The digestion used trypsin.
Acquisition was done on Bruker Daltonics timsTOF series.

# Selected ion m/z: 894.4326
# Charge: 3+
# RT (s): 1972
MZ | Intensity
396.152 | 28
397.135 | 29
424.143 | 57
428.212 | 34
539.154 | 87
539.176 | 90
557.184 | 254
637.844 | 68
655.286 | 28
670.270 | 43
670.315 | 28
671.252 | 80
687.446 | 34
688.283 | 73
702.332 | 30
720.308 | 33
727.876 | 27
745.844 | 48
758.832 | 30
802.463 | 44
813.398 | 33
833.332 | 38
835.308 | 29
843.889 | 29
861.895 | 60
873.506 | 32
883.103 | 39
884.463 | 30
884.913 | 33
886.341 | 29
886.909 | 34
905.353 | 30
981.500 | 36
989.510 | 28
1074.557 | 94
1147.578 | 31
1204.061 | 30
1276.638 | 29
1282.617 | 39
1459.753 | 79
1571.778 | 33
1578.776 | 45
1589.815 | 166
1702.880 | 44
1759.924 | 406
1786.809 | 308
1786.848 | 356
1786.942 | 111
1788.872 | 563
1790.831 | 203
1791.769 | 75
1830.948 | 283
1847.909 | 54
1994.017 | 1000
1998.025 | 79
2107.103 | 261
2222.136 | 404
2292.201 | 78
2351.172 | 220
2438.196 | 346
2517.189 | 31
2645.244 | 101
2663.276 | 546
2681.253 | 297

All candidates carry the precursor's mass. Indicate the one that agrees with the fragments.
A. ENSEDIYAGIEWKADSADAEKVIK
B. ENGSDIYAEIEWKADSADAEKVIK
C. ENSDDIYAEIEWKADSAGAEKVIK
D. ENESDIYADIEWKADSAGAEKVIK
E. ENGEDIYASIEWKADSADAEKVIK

A

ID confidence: firm
Fragment ions: 557.184 = b5-H2O, 637.844 = y12(2+), 670.270 = b6-H2O, 671.252 = b6-NH3, 687.446 = y6, 688.283 = b6, 802.463 = y7, 833.332 = b7-H2O, 873.506 = y8, 905.353 = b8-NH3, 1276.638 = y23(2+), 1571.778 = y14-H2O, 1589.815 = y14, 1702.880 = y15, 1759.924 = y16, 1791.769 = b16-NH3, 1830.948 = y17, 1994.017 = y18, 2107.103 = y19, 2222.136 = y20, 2351.172 = y21, 2438.196 = y22, 2517.189 = b23-H2O